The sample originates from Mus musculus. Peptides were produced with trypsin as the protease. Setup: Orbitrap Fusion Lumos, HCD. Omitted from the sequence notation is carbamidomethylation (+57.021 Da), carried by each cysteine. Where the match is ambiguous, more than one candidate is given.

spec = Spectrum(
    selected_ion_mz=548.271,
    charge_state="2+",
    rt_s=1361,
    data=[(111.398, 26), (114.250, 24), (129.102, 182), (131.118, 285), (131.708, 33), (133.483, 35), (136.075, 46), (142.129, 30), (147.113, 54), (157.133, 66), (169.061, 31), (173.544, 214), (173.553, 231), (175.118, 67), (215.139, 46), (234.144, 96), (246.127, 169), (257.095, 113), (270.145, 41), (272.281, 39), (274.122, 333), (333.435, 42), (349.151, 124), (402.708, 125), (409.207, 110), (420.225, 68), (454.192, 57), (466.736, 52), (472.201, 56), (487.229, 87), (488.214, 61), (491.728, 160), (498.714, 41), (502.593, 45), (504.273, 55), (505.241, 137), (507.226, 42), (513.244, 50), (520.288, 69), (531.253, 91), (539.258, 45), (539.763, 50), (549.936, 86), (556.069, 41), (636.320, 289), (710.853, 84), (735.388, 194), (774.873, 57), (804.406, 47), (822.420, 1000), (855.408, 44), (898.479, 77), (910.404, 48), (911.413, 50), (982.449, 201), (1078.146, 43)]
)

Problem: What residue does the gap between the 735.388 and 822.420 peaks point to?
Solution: For a gap of 87.032, the match is serine (S), with residue mass 87.032.

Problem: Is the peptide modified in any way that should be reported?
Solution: Negative.

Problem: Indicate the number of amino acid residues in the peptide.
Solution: A total of 10 residues.

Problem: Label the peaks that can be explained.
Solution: 822.42 [y8+]; 274.12 [b2+]; 636.32 [y6+]; 982.45 [y9+]; 735.39 [y7+]; 129.10 [y1-H2O+]; 246.13 [a2+]; 491.73 [y9++]; 402.71 [y8-H2O++]; 234.14 [y2+]; 147.11 [y1+]; 539.76 [prec-NH3++]; 804.41 [y8-H2O+]

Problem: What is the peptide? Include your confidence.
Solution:
1. LCSVSSEVSK: very strong

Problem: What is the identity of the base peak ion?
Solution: For m/z 822.420, the assignment is y8+: the last 8 residues (SVSSEVSK), charge 1+.

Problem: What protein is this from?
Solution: Adhesion G protein-coupled receptor E1 (Adgre1, Q61549), residues 825 to 834.

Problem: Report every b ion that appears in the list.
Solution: b2.

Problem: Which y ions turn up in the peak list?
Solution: y1, y2, y6, y7, y8 and y9.